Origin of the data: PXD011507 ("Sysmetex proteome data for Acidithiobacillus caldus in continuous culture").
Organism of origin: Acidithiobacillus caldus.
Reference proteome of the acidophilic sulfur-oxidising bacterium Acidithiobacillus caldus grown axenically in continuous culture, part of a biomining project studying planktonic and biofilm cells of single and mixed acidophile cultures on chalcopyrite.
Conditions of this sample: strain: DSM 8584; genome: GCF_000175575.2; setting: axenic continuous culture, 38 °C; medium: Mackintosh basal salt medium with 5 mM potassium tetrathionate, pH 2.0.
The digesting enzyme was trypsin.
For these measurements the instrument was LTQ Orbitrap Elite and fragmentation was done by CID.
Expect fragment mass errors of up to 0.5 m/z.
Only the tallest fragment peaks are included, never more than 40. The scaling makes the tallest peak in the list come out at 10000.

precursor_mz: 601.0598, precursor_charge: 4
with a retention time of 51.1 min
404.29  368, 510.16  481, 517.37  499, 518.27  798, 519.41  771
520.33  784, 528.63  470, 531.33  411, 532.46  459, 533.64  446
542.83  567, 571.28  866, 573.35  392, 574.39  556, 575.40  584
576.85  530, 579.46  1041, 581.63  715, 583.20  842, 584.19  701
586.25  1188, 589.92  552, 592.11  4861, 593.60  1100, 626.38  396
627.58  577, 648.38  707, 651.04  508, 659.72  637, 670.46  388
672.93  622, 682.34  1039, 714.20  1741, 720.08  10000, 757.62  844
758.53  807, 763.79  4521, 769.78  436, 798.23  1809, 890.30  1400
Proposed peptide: IMLHQPSGGYQGVAHDIEIHAK
ID confidence: 90%
Chemical formula: C106H165N31O31S
Theoretical neutral mass: 2400.2008 Da
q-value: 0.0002
Source protein: ATP-dependent Clp protease proteolytic subunit (clpP, A0A1E7YVN8)
Taxon: Acidithiobacillus caldus
Observed mass: 2400.210 Da
Residues whose order the peaks leave open: M2-L3, H4-Q5, P6-S7, G8-K22
Ions assigned:
579.46 y5-H2O
586.25 y11-H2O(2+)
682.34 y19(3+)
720.08 y20(3+) or b14(2+)
763.79 y21(3+)
798.23 y15(2+)
890.30 y17(2+)